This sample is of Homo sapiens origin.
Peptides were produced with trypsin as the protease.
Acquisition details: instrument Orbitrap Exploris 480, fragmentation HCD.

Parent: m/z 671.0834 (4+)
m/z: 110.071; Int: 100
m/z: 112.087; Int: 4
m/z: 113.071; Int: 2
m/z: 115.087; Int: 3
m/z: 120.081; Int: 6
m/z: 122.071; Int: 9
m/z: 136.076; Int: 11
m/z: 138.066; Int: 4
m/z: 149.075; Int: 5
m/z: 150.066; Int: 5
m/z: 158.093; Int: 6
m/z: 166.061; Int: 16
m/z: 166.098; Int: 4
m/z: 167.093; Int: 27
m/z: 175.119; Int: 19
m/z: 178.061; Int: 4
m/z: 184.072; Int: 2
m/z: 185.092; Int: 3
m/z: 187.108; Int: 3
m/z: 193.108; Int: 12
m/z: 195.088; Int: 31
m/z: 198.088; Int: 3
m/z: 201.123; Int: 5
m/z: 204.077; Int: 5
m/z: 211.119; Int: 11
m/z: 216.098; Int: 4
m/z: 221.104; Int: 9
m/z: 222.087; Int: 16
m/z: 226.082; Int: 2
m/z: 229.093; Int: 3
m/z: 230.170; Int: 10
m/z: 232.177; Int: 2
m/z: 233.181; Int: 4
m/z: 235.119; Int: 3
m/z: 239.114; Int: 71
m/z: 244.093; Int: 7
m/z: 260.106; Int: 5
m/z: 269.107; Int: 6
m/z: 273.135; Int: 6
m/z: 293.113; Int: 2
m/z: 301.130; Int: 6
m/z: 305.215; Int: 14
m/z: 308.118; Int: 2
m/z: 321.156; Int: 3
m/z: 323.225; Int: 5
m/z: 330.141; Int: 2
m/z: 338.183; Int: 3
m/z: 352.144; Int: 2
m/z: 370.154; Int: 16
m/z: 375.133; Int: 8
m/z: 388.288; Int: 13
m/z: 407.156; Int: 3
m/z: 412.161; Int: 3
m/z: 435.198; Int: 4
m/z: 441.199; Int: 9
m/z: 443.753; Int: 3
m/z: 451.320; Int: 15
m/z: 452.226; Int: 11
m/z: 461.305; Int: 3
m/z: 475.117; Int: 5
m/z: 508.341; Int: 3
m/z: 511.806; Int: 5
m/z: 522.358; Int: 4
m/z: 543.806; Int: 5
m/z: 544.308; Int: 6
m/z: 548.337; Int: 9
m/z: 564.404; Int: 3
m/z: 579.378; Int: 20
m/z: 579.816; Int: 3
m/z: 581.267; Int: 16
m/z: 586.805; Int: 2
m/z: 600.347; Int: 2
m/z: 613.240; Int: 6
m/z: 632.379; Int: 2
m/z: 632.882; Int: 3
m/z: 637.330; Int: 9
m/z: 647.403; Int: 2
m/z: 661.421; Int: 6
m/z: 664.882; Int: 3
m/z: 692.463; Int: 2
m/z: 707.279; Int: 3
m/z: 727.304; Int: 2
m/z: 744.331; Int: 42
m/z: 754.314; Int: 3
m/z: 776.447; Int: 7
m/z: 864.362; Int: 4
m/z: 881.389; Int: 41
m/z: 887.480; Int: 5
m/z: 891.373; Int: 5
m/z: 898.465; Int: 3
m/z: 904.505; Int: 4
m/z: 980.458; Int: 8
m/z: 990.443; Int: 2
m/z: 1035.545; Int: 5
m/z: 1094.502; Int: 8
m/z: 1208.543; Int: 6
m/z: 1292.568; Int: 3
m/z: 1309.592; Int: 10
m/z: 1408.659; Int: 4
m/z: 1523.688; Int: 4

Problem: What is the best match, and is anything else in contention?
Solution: THMQDLK(+304.21)DVTNNVHYENYR 0.99

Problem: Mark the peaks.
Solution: imm H 110.071, b2 239.114, y5 744.331, y6 881.389, y1 175.119, b3 370.154, y4 581.267, cleaved tag 305.215, y3 452.226, imm Y 136.076, a2 211.119, y10 1309.592, int K(+304.21)D 548.337, y6++ 441.199, b8++ 637.330, b2-H2O 221.104, y7 980.458, y8 1094.502, int MQD 375.133, int QD 244.093, int DLK(+304.21)D 776.447, y9 1208.543, int HY 301.130, int DLK(+304.21) 661.421, b5 613.240, int HM 269.107, y1-NH3 158.093, int HY-CO 273.135, int VT 201.123, int MQ 260.106, imm R-NH3 112.087, int TN 216.098, y6-NH3 864.362, y12 1523.688, y3-NH3 435.198, y11 1408.659, y2 338.183, int YEN 407.156, int NN 229.093, y10-NH3 1292.568, y2-NH3 321.156, b7++ 579.816, int TN-H2O 198.088, b3-H2O 352.144, int TNN 330.141, y5-NH3 727.304, int YE 293.113, int K(+304.21)DV 647.403

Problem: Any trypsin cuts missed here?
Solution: 1 altogether: after K7.

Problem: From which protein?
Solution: Septin-7 (SEPTIN7, Q16181), residues 292 to 310.